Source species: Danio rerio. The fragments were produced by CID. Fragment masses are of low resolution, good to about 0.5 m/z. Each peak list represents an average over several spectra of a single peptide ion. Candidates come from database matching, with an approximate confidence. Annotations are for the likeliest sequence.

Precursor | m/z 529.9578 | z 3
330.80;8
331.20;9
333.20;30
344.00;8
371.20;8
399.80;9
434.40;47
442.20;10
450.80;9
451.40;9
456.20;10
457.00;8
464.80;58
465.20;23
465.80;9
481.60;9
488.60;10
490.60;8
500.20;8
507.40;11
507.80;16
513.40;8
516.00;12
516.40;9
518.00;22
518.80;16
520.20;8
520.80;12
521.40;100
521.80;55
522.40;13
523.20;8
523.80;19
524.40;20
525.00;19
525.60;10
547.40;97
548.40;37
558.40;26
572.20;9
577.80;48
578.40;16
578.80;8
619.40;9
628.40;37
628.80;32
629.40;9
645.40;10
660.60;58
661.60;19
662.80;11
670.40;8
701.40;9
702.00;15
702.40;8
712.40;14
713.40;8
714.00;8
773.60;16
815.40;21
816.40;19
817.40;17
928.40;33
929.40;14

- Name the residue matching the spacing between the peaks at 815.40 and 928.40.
  Gap: 113.00 | Match: leucine or isoleucine (L/I) | Residue mass: 113.08

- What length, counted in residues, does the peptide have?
  Residues: 14.

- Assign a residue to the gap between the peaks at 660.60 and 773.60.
  Peak-to-peak difference 113.00; matches leucine or isoleucine (L/I), residue mass 113.08.

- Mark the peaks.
  521.40 b9++ | 547.40 y5+ | 464.80 b8++ | 660.60 y6+ | 577.80 b10++ | 434.40 y4+ | 548.40 y5+ M+1 | 628.40 b11++ | 928.40 b8+ | 333.20 y3+ | 558.40 b5+ | 815.40 b7+ | 661.60 y6+ M+1 | 773.60 y7+ | 929.40 b8+ M+1 | 516.00 y9++ | 451.40 y8++ | 670.40 b6-NH3+

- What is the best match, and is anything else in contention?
  1) TDQNVEQLIITSVK (99%)

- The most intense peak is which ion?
  The m/z 521.40 peak is b9++, meaning the first 9 residues (TDQNVEQLI), charge 2+.

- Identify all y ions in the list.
  y3, y4, y5, y6, y7, y8 and y9.